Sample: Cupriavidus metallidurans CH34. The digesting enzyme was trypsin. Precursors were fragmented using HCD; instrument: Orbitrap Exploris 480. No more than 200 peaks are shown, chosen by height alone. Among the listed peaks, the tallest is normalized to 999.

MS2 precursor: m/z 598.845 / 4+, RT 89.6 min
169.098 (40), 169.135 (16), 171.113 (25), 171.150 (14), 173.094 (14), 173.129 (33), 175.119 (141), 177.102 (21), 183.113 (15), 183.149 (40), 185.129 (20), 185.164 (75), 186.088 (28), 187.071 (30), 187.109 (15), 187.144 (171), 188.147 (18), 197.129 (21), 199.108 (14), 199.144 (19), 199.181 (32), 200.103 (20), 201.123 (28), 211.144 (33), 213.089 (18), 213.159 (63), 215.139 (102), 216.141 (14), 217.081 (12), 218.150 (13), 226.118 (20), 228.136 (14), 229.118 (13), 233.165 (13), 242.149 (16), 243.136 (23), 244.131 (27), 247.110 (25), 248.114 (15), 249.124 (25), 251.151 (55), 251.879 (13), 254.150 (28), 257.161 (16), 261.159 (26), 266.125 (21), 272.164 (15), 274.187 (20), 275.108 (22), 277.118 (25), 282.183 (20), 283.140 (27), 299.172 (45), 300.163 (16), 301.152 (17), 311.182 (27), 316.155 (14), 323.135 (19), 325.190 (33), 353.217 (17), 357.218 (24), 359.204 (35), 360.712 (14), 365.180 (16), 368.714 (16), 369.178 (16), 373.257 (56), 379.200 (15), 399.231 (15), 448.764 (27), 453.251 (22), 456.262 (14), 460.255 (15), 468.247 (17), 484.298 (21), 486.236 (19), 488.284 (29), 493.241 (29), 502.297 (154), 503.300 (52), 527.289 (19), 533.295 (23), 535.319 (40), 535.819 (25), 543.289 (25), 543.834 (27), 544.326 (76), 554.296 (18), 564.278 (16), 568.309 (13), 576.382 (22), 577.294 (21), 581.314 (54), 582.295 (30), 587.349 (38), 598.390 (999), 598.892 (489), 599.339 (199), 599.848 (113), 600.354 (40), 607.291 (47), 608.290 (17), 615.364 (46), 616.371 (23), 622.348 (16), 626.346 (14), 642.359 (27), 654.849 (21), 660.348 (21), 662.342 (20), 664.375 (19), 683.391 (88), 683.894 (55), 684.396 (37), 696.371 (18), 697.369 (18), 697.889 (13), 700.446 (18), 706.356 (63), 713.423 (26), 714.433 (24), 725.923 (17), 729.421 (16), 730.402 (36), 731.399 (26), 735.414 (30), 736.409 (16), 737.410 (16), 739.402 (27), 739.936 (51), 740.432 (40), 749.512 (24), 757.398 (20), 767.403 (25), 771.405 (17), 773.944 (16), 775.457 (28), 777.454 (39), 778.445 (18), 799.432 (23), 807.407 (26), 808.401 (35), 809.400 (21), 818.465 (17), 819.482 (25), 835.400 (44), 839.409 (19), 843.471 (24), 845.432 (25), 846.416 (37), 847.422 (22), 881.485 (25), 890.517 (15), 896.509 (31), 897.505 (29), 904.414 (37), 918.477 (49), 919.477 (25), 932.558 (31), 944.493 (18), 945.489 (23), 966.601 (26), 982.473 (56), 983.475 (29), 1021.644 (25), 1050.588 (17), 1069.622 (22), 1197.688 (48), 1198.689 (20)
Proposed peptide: [Carbamidomethyl]-PRPIQAVIHQPALANNLEVVR
Reliability: 75%
Runners-up: none
Observed mass: 2391.351 Da
Peak annotations: 175.119 y1, 243.136 y4-NH3^2+, 257.161 y2-NH3, 261.159 b4^2+, 274.187 y2, 282.183 int(PAL), 299.172 int(QAV), 311.182 b2, 325.190 b5^2+, 353.217 int(PALA), 357.218 b9^3+, 360.712 b6^2+, 373.257 y3, 502.297 y4, 503.300 y4 isotope, 535.319 b9^2+, 535.819 b9^2+ isotope, 683.391 b12^2+, 683.894 b12^2+ isotope, 684.396 b12^2+ 2nd isotope, 729.421 y6, 739.936 b13^2+, 740.432 b13^2+ isotope, 775.457 b14^2+, 778.445 y14-H2O^2+, 819.482 b7, 843.471 y7, 896.509 y8-H2O, 897.505 y8-H2O isotope, 932.558 b8, 1069.622 b9, 1197.688 b10, 1198.689 b10 isotope